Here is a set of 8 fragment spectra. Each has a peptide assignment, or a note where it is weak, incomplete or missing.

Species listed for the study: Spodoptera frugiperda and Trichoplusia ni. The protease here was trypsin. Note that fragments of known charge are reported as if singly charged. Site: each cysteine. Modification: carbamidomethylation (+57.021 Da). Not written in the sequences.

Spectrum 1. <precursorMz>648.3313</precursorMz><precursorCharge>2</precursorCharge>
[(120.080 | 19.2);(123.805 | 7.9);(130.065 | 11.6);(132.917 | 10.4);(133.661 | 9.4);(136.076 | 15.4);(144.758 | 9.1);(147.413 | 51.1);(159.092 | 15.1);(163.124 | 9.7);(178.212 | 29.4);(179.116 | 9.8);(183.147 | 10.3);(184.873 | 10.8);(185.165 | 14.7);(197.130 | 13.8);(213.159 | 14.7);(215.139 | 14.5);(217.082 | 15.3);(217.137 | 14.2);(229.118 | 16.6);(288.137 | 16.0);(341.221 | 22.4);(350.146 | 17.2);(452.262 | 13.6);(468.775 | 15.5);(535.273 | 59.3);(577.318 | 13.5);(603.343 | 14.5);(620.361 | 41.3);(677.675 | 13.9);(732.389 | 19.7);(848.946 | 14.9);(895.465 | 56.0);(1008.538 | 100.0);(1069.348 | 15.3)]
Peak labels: none
Peptide call: no peptide assigned

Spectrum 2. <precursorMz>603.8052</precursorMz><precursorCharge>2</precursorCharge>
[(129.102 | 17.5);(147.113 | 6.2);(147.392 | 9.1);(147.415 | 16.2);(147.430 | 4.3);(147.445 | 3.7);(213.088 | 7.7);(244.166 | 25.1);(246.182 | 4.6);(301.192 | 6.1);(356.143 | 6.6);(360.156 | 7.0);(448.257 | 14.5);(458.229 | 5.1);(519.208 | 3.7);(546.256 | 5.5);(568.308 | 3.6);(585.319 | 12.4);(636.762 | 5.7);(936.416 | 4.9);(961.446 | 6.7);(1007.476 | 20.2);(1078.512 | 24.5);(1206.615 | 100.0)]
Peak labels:
y1+: 147.11
y2+: 246.18
y9+: 1007.48
y10+: 1078.51
y1-H2O+: 129.10
b6-H2O+: 568.31
precursor+: 1206.62
Peptide call: KAAEVSMEDVK
Reliability: very high
Theoretical neutral mass: 1205.5962 Da

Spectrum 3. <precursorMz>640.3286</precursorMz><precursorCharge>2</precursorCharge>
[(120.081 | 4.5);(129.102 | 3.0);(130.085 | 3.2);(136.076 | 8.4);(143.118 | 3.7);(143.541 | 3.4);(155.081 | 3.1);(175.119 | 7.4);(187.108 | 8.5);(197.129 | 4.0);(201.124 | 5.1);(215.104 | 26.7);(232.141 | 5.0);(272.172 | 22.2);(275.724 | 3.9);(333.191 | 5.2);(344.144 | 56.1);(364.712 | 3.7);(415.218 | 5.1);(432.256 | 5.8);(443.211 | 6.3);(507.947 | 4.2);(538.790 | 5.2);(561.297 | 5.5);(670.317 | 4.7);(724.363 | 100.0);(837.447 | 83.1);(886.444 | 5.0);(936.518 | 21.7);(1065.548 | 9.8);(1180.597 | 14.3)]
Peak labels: none
Peptide call: no confident match

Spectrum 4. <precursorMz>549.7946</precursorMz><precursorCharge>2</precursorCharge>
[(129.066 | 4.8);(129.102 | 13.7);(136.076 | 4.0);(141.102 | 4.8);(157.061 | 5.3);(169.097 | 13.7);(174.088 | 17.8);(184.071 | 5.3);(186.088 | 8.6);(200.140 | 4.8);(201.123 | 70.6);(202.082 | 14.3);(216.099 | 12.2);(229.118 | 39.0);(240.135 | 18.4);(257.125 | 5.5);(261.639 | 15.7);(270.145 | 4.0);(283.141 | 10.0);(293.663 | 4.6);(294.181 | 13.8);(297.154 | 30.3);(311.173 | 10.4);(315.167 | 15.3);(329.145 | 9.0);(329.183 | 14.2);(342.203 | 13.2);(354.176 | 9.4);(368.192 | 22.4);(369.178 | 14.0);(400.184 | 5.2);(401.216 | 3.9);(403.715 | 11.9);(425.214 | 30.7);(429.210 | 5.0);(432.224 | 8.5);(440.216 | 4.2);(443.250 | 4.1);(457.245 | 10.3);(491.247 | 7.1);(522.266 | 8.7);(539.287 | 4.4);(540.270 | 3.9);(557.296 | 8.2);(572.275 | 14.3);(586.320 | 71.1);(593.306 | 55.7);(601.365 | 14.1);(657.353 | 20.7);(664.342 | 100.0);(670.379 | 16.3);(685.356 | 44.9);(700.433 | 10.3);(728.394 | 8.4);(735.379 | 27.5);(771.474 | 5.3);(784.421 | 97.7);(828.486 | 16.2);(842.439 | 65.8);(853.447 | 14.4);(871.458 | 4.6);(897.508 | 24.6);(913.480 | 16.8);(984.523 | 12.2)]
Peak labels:
y2+: 294.18
y3+: 457.25
y4+: 572.28
y5+: 685.36
y6+: 784.42
y7+: 897.51
b2+: 202.08
b3+: 315.17
y1-H2O+: 129.10
y3-NH3+: 440.22
b2-H2O+: 184.07
b3-H2O+: 297.15
a2+: 174.09
internal VIDY: 491.25
immonium Y: 136.08
Peptide call: NSIVIDYFK
Reliability: very high
Theoretical neutral mass: 1097.5757 Da

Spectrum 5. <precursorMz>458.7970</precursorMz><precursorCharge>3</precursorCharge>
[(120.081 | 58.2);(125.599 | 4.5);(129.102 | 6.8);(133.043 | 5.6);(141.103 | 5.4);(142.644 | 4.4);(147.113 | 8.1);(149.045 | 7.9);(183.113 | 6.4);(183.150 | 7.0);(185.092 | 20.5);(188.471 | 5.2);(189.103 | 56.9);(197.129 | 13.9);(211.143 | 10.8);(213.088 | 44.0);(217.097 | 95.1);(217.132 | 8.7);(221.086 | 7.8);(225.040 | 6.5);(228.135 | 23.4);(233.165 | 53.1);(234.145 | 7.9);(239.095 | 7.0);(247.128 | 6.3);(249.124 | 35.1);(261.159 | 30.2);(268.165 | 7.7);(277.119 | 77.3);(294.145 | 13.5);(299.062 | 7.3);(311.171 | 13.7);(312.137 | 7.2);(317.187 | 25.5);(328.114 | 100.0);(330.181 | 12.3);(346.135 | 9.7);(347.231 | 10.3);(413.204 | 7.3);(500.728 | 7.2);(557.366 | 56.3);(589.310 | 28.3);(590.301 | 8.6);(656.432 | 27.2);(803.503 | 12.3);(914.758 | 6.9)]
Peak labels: none
Peptide call: unidentified

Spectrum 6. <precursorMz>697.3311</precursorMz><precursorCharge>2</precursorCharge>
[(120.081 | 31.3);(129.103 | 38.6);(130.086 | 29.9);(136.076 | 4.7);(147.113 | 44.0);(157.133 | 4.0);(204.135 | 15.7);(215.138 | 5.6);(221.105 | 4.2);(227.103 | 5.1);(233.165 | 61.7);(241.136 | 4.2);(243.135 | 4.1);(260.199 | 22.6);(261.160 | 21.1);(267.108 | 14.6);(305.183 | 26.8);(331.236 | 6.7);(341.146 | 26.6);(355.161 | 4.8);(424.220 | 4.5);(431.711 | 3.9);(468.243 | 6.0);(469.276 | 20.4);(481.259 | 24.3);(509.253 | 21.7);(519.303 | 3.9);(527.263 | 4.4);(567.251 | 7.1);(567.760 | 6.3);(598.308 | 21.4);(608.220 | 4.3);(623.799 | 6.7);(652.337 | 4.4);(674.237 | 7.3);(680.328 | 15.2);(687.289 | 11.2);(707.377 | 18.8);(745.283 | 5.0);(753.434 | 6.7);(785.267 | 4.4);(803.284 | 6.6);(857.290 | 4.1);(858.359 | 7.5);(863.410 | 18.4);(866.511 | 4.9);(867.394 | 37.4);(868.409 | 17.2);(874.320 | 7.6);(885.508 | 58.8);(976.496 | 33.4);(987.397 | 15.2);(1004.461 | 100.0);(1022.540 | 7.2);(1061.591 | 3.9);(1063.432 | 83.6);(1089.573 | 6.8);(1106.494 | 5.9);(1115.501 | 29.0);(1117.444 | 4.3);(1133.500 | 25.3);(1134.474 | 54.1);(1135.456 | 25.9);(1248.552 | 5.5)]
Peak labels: none
Peptide call: unknown

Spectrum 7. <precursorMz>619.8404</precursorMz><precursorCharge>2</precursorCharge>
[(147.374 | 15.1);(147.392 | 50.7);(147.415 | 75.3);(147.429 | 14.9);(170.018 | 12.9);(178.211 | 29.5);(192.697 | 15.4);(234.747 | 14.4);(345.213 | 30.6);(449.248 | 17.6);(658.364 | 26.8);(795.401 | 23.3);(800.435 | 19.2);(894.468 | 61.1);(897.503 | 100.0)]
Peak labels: none
Peptide call: unassigned

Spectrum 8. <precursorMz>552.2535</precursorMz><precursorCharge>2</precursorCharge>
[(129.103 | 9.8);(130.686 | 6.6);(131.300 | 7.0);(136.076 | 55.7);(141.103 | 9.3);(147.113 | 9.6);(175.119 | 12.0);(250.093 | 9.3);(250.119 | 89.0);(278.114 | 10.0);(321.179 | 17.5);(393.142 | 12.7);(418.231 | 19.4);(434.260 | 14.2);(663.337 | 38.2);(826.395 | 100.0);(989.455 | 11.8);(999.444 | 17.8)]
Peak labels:
y1+: 147.11
y3+: 321.18
y4+: 434.26
y6+: 663.34
y7+: 826.40
y8+: 989.46
b2+: 278.11
y1-H2O+: 129.10
a2+: 250.12
internal YND: 393.14
immonium Y: 136.08
Peptide call: NYYNDLSSK
Reliability: high
Theoretical neutral mass: 1102.4931 Da